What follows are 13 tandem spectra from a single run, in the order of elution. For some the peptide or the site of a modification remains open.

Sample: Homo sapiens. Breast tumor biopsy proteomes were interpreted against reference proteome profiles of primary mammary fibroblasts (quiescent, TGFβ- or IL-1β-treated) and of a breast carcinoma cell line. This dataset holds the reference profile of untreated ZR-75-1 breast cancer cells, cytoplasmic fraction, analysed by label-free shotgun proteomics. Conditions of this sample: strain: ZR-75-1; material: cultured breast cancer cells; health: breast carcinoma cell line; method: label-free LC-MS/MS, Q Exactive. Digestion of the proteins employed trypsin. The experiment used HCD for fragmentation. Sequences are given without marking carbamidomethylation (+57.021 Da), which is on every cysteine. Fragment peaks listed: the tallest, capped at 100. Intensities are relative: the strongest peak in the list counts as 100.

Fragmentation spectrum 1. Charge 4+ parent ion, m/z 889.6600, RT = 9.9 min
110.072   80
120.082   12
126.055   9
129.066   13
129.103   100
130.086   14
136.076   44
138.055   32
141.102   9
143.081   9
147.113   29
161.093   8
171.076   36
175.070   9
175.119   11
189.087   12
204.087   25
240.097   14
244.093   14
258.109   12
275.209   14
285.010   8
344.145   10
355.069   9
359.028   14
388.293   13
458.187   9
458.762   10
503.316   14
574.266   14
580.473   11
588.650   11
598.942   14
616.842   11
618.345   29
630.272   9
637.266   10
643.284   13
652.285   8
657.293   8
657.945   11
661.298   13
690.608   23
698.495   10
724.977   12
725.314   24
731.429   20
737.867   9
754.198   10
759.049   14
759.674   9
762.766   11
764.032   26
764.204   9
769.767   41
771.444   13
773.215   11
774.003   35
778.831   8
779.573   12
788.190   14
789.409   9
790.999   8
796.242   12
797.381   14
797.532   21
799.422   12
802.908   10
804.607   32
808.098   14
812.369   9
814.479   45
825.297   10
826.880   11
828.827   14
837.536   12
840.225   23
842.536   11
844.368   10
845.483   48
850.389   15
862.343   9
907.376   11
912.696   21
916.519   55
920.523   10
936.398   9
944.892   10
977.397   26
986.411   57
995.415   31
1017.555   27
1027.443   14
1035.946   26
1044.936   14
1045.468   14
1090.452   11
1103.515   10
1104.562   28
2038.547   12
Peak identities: y1 +K = 147.11, y2 +K = 275.21, y3 +L = 388.29, y4 +D = 503.32, y5 +D = 618.35, y6 +I = 731.43, y7 +N = 845.48, y8 +A = 916.52, y8^2 = 458.76, y9 +T = 1017.56, b2 +EQ = 258.11, b7 = 862.34, b9 +LD = 1090.45, b17^2 = 944.89, b17^3 = 630.27, b18^2 +T = 995.42, b19^2 +V = 1044.94, b21^3 +TS = 759.67, y1-H2O = 129.10, y1-NH3 = 130.09, b2-H2O = 240.10, b11-H2O^2 = 637.27, b16-H2O^2 = 907.38, b17-NH3^2 = 936.40, b18-H2O^2 = 986.41, b19-H2O^2 = 1035.95, internal-DLD = 344.15, internal-NIDD = 458.19, imm(H) = 110.07
Peptide candidates:
  EQHQHSDLDSNQTHSSGTVTSSSSTANIDDLKK at M+1: 90%
Modified residues: none; Chemical formula: C142H228N46O61; Calculated mass: 3553.6153 Da; Bond coverage: 16 of 32; Protein's organism: Homo sapiens; Measured neutral mass: 3554.611 Da (M+1 peak)

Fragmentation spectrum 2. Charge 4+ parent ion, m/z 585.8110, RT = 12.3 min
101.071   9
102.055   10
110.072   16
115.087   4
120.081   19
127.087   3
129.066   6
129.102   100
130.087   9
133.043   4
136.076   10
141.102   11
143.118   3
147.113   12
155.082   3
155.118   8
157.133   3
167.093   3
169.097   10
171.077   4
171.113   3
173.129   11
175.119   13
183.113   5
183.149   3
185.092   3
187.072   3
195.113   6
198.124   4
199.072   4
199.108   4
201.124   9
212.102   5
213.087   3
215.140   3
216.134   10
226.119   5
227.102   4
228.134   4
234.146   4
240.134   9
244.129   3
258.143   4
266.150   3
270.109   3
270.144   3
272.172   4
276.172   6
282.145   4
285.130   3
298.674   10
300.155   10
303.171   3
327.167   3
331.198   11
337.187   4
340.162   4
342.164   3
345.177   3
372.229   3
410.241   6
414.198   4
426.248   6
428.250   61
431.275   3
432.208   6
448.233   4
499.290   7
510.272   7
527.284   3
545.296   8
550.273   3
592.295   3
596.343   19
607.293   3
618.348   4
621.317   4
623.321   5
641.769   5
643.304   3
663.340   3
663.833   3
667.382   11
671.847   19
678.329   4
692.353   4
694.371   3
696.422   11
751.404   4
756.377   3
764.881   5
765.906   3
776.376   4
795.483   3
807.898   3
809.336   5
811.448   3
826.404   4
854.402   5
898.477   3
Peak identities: y1 +K = 147.11, y2 +S = 234.15, y3 +P = 331.20, y4 +P = 428.25, y5 +A = 499.29, y6 +P = 596.34, y6^2 = 298.67, y7 +A = 667.38, y8 +K = 795.48, y17^2 = 898.48, b2 +LS = 201.12, b5 +SKE = 545.30, b7 +PN = 756.38, y1-H2O = 129.10, y1-NH3 = 130.09, y2-H2O = 216.13, y4-H2O = 410.24, b2-H2O = 183.11, b3-H2O = 270.14, b5-H2O = 527.28, b14-NH3^2 = 764.88, a2 = 173.13, internal-APA = 240.13, internal-PAP = 266.15, internal-PPS = 282.15, internal-SKE-H2O = 327.17, internal-APAP = 337.19, internal-PNQ = 340.16, internal-SKE = 345.18, internal-SSKE = 432.21, imm(Q) = 101.07, imm(E) = 102.06, imm(F) = 120.08
Peptide candidates:
  LSSKEPNQKDDGVFKAPAPPSK: 99%
Modified residues: none; Chemical formula: C103H166N28O34; Calculated mass: 2339.2121 Da; Bond coverage: 11 of 21; Protein's organism: Homo sapiens; Measured neutral mass: 2339.215 Da

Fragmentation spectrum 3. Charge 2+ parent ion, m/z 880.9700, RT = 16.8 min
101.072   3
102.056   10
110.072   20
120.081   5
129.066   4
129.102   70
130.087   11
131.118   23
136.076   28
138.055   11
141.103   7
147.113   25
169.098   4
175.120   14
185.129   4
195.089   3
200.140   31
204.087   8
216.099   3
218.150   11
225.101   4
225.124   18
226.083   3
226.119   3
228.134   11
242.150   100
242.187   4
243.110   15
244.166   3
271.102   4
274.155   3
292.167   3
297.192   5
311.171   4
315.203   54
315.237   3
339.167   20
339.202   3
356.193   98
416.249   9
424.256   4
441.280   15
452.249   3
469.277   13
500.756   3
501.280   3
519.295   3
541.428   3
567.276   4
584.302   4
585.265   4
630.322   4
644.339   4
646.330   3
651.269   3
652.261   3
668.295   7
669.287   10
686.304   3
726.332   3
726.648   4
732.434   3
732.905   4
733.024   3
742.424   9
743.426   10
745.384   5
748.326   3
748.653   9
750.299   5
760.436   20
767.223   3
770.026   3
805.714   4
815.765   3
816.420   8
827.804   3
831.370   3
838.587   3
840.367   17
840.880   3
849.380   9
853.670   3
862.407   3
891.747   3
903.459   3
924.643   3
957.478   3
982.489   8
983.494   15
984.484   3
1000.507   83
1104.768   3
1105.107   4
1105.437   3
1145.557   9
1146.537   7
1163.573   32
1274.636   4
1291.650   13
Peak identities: y1 +K = 147.11, y2 +A = 218.15, y3 +P = 315.20, y4 +T = 416.25, y6 +NN = 644.34, y7 +T = 745.38, y8 +A = 816.42, y9 +S = 903.46, y10 +P = 1000.51, y10^2 = 500.76, y11 +Y = 1163.57, y12^2 +K = 646.33, b2 +LQ = 242.15, b3 +N = 356.19, b4 +I = 469.28, b6 +KY = 760.44, y1-H2O = 129.10, y1-NH3 = 130.09, y2-H2O = 200.14, y3-H2O = 297.19, y10-H2O = 982.49, y11-H2O = 1145.56, y11-NH3 = 1146.54, y12-NH3 = 1274.64, b2-NH3 = 225.12, b3-NH3 = 339.17, b4-NH3 = 452.25, b6-H2O = 742.42, a4 = 441.28, internal-PA-CO = 141.10, internal-PA = 169.10, internal-TN = 216.10, internal-NI = 228.13, internal-IK = 242.19, internal-QN = 243.11, internal-KY = 292.17, internal-NIKY = 519.30, internal-PSATNN = 585.27, imm(Q) = 101.07, imm(Y) = 136.08, b6-H2O M+1 = 743.43, y10-H2O M+1 = 983.49
Peptide candidates:
  LQNIKYPSATNNTPAK at M+1: 90%
Modified residues: none; Chemical formula: C77H126N22O25; Calculated mass: 1758.9264 Da; Bond coverage: 13 of 15; Protein's organism: Homo sapiens; Measured neutral mass: 1759.925 Da (M+1 peak)

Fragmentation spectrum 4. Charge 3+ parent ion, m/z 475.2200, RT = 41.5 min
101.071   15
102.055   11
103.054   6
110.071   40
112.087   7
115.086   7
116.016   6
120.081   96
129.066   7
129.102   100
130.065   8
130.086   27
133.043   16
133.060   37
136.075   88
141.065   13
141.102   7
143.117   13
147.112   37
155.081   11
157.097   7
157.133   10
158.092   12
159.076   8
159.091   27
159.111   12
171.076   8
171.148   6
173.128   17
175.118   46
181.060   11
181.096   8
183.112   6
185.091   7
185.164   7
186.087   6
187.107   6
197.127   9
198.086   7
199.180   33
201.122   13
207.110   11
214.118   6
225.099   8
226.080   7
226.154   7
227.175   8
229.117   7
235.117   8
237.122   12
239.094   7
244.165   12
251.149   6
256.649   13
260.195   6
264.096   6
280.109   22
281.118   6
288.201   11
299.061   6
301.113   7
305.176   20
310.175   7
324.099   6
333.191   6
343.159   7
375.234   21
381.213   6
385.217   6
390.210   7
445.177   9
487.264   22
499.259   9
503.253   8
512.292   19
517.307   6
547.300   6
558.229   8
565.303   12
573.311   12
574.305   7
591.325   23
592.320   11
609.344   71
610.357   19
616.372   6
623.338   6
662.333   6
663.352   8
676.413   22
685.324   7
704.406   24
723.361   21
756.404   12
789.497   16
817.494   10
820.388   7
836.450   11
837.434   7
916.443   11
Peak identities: y1 +R = 175.12, y2 +L = 288.20, y3 +S = 375.23, y4 +H = 512.29, y4^2 = 256.65, y5 +P = 609.34, y5^2 = 305.18, y7 +CF = 916.44, y1-NH3 = 158.09, y5-NH3 = 592.32, b2-H2O = 226.08, a1 = 101.07, imm(H) = 110.07, imm(R-NH3) = 112.09, imm(F) = 120.08, imm(C(cam)) = 133.04, imm(Y) = 136.08
Peptide candidates:
  QN(deam)TYCFPHSLR: 50%
  Q(deam)NTYCFPHSLR: 45%
The peaks do not settle the modification site.
Protein's organism: Homo sapiens; Measured neutral mass: 1422.638 Da

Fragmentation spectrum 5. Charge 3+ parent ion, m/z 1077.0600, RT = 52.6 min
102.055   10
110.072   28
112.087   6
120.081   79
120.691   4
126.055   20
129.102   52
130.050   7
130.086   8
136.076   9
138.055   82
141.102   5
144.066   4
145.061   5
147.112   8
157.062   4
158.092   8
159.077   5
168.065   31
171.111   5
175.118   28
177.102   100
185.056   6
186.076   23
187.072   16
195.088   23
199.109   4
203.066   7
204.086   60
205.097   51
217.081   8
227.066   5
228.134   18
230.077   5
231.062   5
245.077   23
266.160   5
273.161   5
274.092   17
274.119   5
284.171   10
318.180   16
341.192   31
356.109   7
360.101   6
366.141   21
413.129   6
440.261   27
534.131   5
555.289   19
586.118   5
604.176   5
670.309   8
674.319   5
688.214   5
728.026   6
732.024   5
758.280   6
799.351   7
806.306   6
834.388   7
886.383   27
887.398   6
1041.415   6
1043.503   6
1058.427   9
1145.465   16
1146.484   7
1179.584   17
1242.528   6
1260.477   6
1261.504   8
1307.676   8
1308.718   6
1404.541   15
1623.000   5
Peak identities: y1 +K = 147.11, y2 +H = 284.17, y3 +G = 341.19, y4 +V = 440.26, y5 +D = 555.29, y6 +D = 670.31, y7 +E = 799.35, y8 +S = 886.38, y10 +GD = 1058.43, y11 +S = 1145.47, y12 +D = 1260.48, y14 +GS = 1404.54, b2 +GF = 205.10, b3 +I = 318.18, y1-H2O = 129.10, y1-NH3 = 130.09, y2-H2O = 266.16, y10-NH3 = 1041.42, y15-H2O^2 = 758.28, a2 = 177.10, internal-GS = 145.06, internal-EG-CO = 159.08, internal-SD-H2O = 185.06, internal-EG = 187.07, internal-GH = 195.09, internal-SD = 203.07, internal-SE = 217.08, internal-DE-H2O = 227.07, internal-IN = 228.13, internal-ND = 230.08, internal-DD = 231.06, internal-DE = 245.08, internal-DDE = 360.10, imm(E) = 102.06, imm(H) = 110.07, imm(F) = 120.08
Peptide candidates:
  GFINDDDDEDEGEEDEGSDSGDSEDDVGHK at M+1: 85%
Modified residues: none; Chemical formula: C125H178N34O67; Calculated mass: 3227.1567 Da; Bond coverage: 14 of 29; Protein's organism: Homo sapiens; Measured neutral mass: 3228.158 Da (M+1 peak)

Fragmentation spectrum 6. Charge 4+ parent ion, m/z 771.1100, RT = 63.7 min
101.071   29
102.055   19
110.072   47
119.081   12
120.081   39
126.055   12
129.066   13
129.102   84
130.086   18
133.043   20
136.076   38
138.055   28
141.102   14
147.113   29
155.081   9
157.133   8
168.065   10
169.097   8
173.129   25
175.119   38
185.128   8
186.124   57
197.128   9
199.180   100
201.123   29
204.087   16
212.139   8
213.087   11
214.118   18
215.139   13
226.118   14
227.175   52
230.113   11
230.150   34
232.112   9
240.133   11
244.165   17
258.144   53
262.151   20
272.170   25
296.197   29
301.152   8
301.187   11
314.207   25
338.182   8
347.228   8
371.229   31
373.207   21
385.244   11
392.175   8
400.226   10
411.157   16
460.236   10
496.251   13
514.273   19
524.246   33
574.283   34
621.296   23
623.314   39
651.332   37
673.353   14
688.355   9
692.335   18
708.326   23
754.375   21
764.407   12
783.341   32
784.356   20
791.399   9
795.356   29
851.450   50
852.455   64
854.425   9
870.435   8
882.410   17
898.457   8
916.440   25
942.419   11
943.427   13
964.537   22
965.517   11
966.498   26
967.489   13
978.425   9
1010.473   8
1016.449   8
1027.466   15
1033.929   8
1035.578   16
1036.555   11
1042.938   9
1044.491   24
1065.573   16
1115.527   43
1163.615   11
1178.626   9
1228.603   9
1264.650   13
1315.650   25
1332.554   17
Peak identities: y1 +R = 175.12, y2 +P = 272.17, y3 +Q = 400.23, y4 +N = 514.27, y5 +H = 651.33, y6 +I = 764.41, y7 +S = 851.45, y8 +I = 964.54, y9 +A = 1035.58, y10 +Q = 1163.62, b4 = 411.16, b5 +L = 524.25, b6 +V = 623.31, b7 +C = 783.34, b7^2 = 392.18, b8 +V = 882.41, b9 +Q = 1010.47, y12-NH3^2 = 688.36, y18-NH3^2 = 1027.47, a5 = 496.25, internal-ISI-H2O = 296.20, internal-TQA = 301.15, internal-ISI = 314.21, internal-SHL = 338.18, internal-AISI = 385.24, imm(Q) = 101.07, imm(H) = 110.07, imm(C(cam)) = 133.04, imm(Y) = 136.08, y7 M+1 = 852.46
Peptide candidates:
  ADSHLVCVQNDDGNYQTQAISIHNQPR at M+1: 25%
  ADSHLVCVQN(deam)DDGNYQTQAISIHNQPR: 20%
  ADSHLVCVQNDDGNYQ(deam)TQAISIHNQPR: 20%
  ADSHLVCVQNDDGN(deam)YQTQAISIHNQPR: 20%
Protein's organism: Homo sapiens; Measured neutral mass: 3080.411 Da (M+1 peak)

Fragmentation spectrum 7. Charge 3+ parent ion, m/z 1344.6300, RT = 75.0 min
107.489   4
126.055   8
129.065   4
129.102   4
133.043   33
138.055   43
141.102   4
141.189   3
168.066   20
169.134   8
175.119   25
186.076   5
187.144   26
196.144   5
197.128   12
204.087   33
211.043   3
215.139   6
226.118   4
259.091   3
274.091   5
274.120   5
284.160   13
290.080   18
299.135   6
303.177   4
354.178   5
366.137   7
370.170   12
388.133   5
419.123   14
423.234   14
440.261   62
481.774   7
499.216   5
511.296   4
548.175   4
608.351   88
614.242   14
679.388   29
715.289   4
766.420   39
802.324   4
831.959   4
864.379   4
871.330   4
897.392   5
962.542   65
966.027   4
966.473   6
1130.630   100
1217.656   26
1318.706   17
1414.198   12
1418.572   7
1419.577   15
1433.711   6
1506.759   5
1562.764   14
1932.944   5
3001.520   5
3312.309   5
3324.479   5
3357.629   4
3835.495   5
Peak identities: y1 +R = 175.12, y4 +PPA = 440.26, y5 +A = 511.30, y6 +P = 608.35, y7 +A = 679.39, y8 +S = 766.42, y10 +PV = 962.54, y10^2 = 481.77, y12 +PA = 1130.63, y13 +S = 1217.66, y14 +T = 1318.71, y16 +ED = 1562.76, y20^2 = 966.47, y29^2 = 1414.20, b2 +TL = 215.14, b12 = 1418.57, y4-NH3 = 423.23, b2-H2O = 197.13, a2 = 187.14, internal-PQ = 226.12, internal-EE = 259.09, internal-LC = 274.12, internal-PVS = 284.16, internal-CE = 290.08, internal-PSN = 299.14, internal-PSNA = 370.17, internal-EEE = 388.13, internal-CEE = 419.12, internal-PSNAE = 499.22, internal-PSNAED = 614.24, imm(C(cam)) = 133.04
Peptide candidates:
  TLCEEEEEGQGRPQQ(deam)AVASPSNAEDTSPAPVSAPAPPAR: 30%
  TLCEEEEEGQGRPQ(deam)QAVASPSNAEDTSPAPVSAPAPPAR: 25%
  TLCEEEEEGQGRPQQAVASPSNAEDTSPAPVSAPAPPAR at M+1: 25%
Protein's organism: Homo sapiens; Measured neutral mass: 4030.868 Da

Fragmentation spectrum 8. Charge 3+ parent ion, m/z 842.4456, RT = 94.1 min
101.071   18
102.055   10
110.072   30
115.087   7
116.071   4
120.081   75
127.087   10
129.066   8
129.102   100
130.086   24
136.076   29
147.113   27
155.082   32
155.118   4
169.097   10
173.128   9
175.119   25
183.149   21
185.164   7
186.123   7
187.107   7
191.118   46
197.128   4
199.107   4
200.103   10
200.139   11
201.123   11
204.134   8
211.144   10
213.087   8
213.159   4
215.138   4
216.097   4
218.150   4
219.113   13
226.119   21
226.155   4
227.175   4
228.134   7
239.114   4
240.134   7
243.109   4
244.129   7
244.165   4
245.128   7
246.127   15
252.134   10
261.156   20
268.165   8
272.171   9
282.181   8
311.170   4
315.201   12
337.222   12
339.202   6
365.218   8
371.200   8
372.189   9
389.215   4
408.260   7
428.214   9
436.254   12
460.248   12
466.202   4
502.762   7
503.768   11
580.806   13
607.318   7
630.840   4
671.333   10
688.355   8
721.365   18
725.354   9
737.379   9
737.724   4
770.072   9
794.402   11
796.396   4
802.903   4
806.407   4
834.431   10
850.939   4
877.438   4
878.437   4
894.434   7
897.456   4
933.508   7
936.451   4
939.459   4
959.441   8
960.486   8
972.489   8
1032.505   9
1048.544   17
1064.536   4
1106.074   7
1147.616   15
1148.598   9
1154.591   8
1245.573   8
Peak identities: y1 +K = 147.11, y2 +N = 261.16, y3 +Q = 389.22, y4 +A = 460.25, y5 +F = 607.32, y6 +N = 721.37, y8 +VI = 933.51, y9 +D = 1048.54, y10 +V = 1147.62, b2 +AF = 219.11, y1-H2O = 129.10, y1-NH3 = 130.09, y2-NH3 = 244.13, y3-NH3 = 372.19, y14-NH3^2 = 806.41, a2 = 191.12, internal-PGP = 252.13, internal-GPL = 268.17, internal-PLA = 282.18, internal-GPLA = 339.20, internal-PGPL = 365.22, internal-PGPLA = 436.25, imm(Q) = 101.07, imm(H) = 110.07, imm(F) = 120.08
Peptide candidates:
  AFPGPLAKDDTHKVDVINFAQNK: 99%
Modified residues: none; Chemical formula: C114H177N31O34; Calculated mass: 2524.3074 Da; Bond coverage: 10 of 22; Protein's organism: Homo sapiens; Measured neutral mass: 2524.315 Da

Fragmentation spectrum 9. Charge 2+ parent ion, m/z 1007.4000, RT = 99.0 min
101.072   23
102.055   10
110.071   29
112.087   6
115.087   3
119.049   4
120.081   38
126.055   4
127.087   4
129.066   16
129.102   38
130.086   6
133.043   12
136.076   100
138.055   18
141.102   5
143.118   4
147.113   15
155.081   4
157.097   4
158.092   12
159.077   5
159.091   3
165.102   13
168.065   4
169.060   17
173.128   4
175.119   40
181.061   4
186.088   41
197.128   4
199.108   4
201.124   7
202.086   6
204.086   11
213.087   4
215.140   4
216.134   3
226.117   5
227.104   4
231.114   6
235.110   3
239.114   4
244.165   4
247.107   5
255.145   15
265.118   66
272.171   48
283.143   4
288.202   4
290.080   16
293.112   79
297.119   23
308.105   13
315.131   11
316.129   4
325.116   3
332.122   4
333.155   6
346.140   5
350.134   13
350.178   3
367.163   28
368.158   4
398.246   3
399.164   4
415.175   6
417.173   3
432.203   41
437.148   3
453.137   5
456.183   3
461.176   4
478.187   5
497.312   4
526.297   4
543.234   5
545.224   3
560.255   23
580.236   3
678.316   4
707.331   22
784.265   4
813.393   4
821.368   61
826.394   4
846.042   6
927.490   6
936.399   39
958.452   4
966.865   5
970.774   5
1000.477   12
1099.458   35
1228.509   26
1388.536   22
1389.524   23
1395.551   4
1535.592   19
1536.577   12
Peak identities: y1 +R = 175.12, y2 +P = 272.17, y3 +C = 432.20, y4 +Q = 560.26, y5 +F = 707.33, y6 +N = 821.37, y7 +D = 936.40, y8 +Y = 1099.46, y9 +E = 1228.51, y10 +C = 1388.54, y11 +F = 1535.59, b2 +YE = 293.11, b3 +G = 350.13, b4 +Q = 478.19, y1-NH3 = 158.09, y2-NH3 = 255.15, y3-NH3 = 415.18, y4-NH3 = 543.23, b3-H2O = 332.12, a2 = 265.12, internal-GQ = 186.09, internal-CE = 290.08, internal-EGQ-H2O = 297.12, internal-FC = 308.11, internal-EGQ = 315.13, internal-GQF = 333.16, internal-FCE = 437.15, imm(Q) = 101.07, imm(E) = 102.06, imm(R-NH3) = 112.09, imm(F) = 120.08, imm(C(cam)) = 133.04, imm(Y) = 136.08
Peptide candidates:
  YEGQFCEYDNFQCPR at M+1: 90%
Modified residues: only the fixed ones; Chemical formula: C87H117N23O29S2; Calculated mass: 2011.7829 Da; Bond coverage: 13 of 14; Protein's organism: Homo sapiens; Measured neutral mass: 2012.785 Da (M+1 peak)

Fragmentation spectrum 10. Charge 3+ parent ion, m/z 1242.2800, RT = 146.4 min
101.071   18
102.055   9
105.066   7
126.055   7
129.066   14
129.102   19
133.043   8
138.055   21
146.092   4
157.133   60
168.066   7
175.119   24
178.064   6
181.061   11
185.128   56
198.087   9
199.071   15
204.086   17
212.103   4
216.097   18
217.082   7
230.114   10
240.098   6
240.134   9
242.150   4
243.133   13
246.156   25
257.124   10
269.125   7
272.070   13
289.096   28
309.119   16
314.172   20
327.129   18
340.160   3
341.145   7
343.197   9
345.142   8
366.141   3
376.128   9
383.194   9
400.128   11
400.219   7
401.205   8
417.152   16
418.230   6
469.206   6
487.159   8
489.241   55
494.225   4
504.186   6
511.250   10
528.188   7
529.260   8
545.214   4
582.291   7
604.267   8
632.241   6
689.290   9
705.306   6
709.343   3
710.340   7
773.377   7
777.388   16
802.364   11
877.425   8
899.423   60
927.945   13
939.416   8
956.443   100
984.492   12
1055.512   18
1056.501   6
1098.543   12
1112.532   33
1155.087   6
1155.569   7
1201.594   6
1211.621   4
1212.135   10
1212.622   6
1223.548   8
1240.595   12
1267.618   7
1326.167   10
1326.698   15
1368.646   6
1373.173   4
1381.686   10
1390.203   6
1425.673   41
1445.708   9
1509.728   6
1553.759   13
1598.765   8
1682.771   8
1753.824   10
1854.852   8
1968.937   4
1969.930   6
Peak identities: y1 +R = 175.12, y2 +A = 246.16, y4 +NE = 489.24, y5 +D = 604.27, y6 +T = 705.31, y7 +P = 802.36, y8 +P = 899.42, y9 +G = 956.44, y10 +V = 1055.51, y11 +G = 1112.53, y12 +Q = 1240.60, y13 +Q = 1368.65, y14 +G = 1425.67, y15 +K = 1553.76, y15^2 = 777.39, y17 +AE = 1753.82, y17^2 = 877.43, y18^2 +T = 927.95, y19^2 +L = 984.49, y21^2 +EV = 1098.54, y22^2 +I = 1155.09, y23^2 +L = 1211.62, y25^2 +TQ = 1326.17, y26^2 +Q = 1390.20, b2 +AL = 185.13, b3 +E = 314.17, b4 +S = 401.21, b5 +Q = 529.26, b6 +C = 689.29, y9-NH3 = 939.42, y12-NH3 = 1223.55, y26-NH3^2 = 1381.69, y27-NH3^2 = 1445.71, b4-H2O = 383.19, b5-H2O = 511.25, a2 = 157.13, internal-SQ-H2O = 198.09, internal-ES-H2O = 199.07, internal-QT-H2O = 212.10, internal-SQ = 216.10, internal-ES = 217.08, internal-QT = 230.11, internal-QL = 242.15, internal-LE = 243.13, internal-QQ = 257.12, internal-QC = 289.10, internal-ESQ-H2O = 327.13, internal-TQL = 343.20, internal-ESQ = 345.14, internal-SQC = 376.13, internal-QCQ = 417.15, internal-SQCQ = 504.19, internal-QCQQ = 545.21, imm(Q) = 101.07, imm(E) = 102.06, imm(C(cam)) = 133.04
Peptide candidates:
  ALESQCQQQTQLIEVLTAEKGQQGVGPPTDNEAR at M+1: 75%
  ALESQCQQ(deam)QTQLIEVLTAEKGQQGVGPPTDNEAR: 5%
  ALESQCQ(deam)QQTQLIEVLTAEKGQQGVGPPTDNEAR: 5%
Protein's organism: Homo sapiens; Measured neutral mass: 3723.818 Da (M+1 peak)

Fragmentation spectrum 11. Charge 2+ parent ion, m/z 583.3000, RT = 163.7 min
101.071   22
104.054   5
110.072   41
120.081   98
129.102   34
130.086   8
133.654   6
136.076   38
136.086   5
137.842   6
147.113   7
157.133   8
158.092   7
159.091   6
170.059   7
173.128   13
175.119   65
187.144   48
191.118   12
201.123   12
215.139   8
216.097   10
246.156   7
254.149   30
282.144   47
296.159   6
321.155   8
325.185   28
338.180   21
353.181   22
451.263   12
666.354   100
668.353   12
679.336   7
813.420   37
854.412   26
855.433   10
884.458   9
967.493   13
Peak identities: y1 +R = 175.12, y2 +Y = 338.18, y3 +I = 451.26, y5 +SQ = 666.35, y6 +F = 813.42, y7 +A = 884.46, b3 +(pyro)-QGL = 282.14, b4 +A = 353.18, y1-NH3 = 158.09, y2-NH3 = 321.16, a3 = 254.15, a4 = 325.19, internal-SQ = 216.10, imm(Q) = 101.07, imm(F) = 120.08, imm(Y) = 136.08
Peptide candidates:
  (pyro)-QGLAFSQIYR: 90%
Modified residues: cyclisation to pyroglutamate on the N-terminus; Chemical formula: C54H80N14O15; Calculated mass: 1164.5928 Da; Bond coverage: 6 of 9; Protein's organism: Homo sapiens; Measured neutral mass: 1164.585 Da

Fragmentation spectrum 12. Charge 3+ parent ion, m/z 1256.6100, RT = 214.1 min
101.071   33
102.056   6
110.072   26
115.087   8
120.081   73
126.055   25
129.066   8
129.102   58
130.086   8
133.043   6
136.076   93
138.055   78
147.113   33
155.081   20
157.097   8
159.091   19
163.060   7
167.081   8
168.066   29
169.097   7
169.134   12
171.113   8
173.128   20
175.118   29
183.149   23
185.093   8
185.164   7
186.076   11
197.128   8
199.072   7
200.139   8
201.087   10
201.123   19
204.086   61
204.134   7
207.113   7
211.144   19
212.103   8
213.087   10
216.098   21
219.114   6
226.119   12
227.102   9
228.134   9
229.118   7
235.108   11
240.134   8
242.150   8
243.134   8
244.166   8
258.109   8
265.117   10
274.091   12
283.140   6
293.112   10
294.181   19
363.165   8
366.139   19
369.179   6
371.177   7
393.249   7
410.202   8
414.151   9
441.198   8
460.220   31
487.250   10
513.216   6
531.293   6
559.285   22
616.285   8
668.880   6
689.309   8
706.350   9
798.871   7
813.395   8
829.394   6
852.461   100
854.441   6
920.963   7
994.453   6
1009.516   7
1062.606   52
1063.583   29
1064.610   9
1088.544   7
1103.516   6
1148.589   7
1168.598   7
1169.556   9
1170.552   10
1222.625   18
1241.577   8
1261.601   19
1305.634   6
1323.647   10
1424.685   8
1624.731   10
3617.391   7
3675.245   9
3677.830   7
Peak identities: y1 +K = 147.11, y2 +F = 294.18, y3 +V = 393.25, y3^2 = 197.13, y7 = 852.46, y9 +PL = 1062.61, y10 +C = 1222.63, b2 +FA = 219.11, b11 = 1261.60, y1-H2O = 129.10, y1-NH3 = 130.09, internal-LGA = 242.15, internal-GAE = 258.11, internal-YAQ = 363.17, internal-CPL = 371.18, internal-PSFQ = 460.22, internal-PSFQV = 559.29, internal-PSFQVF = 706.35, imm(Q) = 101.07, imm(E) = 102.06, imm(F) = 120.08, imm(C(cam)) = 133.04, imm(Y) = 136.08
Peptide candidates:
  FATNEAIQRTEAYEYAQSLGAETCPLPSFQVFK at M+1: 85%
Modified residues: only the fixed ones; Chemical formula: C169H252N42O54S; Calculated mass: 3765.7985 Da; Bond coverage: 8 of 32; Protein's organism: Homo sapiens; Measured neutral mass: 3766.808 Da (M+1 peak)

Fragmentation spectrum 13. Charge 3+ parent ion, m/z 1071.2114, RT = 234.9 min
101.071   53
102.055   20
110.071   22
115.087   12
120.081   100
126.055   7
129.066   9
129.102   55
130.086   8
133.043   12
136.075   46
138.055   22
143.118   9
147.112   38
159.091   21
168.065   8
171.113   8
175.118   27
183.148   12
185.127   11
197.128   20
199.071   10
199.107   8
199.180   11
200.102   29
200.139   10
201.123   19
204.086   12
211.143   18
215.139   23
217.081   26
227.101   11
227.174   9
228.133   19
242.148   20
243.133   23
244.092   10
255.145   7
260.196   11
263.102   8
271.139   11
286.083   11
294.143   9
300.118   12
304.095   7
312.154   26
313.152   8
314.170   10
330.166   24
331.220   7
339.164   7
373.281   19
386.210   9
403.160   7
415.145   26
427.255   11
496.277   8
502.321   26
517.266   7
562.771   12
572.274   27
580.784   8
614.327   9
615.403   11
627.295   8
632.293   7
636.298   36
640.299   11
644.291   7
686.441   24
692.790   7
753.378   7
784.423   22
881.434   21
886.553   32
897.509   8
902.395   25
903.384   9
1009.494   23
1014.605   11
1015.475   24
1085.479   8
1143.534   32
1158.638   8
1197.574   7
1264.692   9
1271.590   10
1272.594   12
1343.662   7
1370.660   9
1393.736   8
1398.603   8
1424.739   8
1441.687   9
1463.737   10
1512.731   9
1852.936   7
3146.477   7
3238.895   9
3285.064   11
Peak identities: y1 +K = 147.11, y2 +I = 260.20, y3 +L = 373.28, y4 +E = 502.32, y5 +L = 615.40, y6 +A = 686.44, y8 +SI = 886.55, y9 +Q = 1014.61, y11 +SY = 1264.69, y12 +C = 1424.74, b2 +FD = 263.10, b8 = 902.40, b9 +L = 1015.48, b10 +Q = 1143.53, b10^2 = 572.27, b11 +Q = 1271.59, b11^2 = 636.30, b12 +V = 1370.66, b13 +A = 1441.69, b14 +A = 1512.73, y1-H2O = 129.10, y1-NH3 = 130.09, b6-NH3 = 627.30, internal-VAA = 242.15, internal-AAQ = 271.14, internal-ALE = 314.17, internal-IALE = 427.26, imm(Q) = 101.07, imm(E) = 102.06, imm(F) = 120.08, imm(C(cam)) = 133.04, imm(Y) = 136.08, b11 M+1 = 1272.59
Peptide candidates:
  FDGPAREELQQVAAQFCSYQSIALELIK: 99%
Modified residues: only the fixed ones; Chemical formula: C143H223N37O45S; Calculated mass: 3210.6019 Da; Bond coverage: 18 of 27; Protein's organism: Homo sapiens; Measured neutral mass: 3210.612 Da